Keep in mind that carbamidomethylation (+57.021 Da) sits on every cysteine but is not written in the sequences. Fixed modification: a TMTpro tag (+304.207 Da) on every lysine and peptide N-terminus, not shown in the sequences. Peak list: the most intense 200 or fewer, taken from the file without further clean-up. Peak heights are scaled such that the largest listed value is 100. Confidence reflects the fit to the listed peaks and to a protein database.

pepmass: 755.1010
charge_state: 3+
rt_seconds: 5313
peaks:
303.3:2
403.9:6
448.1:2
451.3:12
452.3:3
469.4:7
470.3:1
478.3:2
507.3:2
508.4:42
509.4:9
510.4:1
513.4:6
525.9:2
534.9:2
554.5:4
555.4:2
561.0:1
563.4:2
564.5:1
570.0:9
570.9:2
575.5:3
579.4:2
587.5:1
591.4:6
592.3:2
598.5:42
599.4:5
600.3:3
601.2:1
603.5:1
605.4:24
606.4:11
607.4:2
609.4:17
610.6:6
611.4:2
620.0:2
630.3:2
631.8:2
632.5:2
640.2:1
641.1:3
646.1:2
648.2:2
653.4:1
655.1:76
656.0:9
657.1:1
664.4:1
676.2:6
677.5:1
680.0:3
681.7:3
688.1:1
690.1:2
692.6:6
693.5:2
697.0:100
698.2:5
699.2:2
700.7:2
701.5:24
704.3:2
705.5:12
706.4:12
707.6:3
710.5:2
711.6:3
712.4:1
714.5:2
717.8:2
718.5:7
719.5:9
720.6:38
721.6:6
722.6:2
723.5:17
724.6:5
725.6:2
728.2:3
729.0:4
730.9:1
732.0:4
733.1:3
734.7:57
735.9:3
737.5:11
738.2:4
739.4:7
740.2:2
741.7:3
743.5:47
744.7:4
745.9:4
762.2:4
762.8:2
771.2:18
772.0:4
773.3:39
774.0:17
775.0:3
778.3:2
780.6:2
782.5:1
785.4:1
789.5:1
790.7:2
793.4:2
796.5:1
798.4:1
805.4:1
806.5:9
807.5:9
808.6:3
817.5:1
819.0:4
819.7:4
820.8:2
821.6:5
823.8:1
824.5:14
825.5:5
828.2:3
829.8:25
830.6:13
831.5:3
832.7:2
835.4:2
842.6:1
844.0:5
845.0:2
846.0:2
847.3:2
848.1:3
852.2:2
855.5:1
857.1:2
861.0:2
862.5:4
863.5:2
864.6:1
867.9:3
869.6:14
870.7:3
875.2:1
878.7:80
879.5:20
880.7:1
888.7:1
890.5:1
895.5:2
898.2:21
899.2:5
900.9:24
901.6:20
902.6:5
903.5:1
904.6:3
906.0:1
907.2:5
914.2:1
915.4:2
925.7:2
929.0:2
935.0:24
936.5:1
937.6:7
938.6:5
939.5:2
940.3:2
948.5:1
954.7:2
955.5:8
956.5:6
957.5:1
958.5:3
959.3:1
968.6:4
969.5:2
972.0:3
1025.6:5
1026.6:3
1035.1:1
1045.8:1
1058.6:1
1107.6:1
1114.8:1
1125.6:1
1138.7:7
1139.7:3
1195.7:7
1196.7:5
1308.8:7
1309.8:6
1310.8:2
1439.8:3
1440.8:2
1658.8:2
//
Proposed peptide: LLTTEYLGIMTNTGK [confident]
Formula: C89[13C]14H173N19[15N]4O30S; Bonds covered: 11 of 14; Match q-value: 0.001; Residues the ladder does not order: L1-T3, T4-E5
Peak labels: 451.3: y1+, 508.4: y2+, 609.4: y3+, 723.5: y4+, 824.5: y5+, 955.5: y6+, 563.4: y8++, 620.0: y9++, 701.5: y10++, 632.5: b3+, 862.5: b5+, 1025.6: b6+, 1138.7: b7+, 570.0: b7++, 1195.7: b8+, 598.5: b8++, 1308.8: b9+, 655.1: b9++, 1439.8: b10+, 720.6: b10++, 771.2: b11++, 878.7: b13++, 591.4: y3-H2O+, 806.5: y5-H2O+, 937.6: y6-H2O+, 869.6: b13-H2O++, 898.2: b14-H2O++, 705.5: y4-H2O+ or a4+, 807.5: y5-NH3+ or y12-H2O++, 452.3: y1+ isotope, 509.4: y2+ isotope, 592.3: y3-H2O+ isotope, 610.6: y3+ isotope, 724.6: y4+ isotope, 825.5: y5+ isotope, 863.5: b5+ isotope, 956.5: y6+ isotope, 1026.6: b6+ isotope, 1139.7: b7+ isotope, 1196.7: b8+ isotope, 1309.8: b9+ isotope, 1440.8: b10+ isotope

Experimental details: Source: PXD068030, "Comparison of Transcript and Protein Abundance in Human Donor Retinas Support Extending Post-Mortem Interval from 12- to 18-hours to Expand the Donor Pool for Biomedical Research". Species: Homo sapiens. Recorded for this sample: material: retina (macular punch inferior to fovea); mixed in multiplex: post-mortem interval 12 h and 18 h, 7 donors; fraction: high pH fraction 34% acetonitrile. Proteolysis was carried out with trypsin. Fragmentation: CID; instrument: Orbitrap Eclipse. Fragment masses are of low resolution, good to about 0.5 m/z.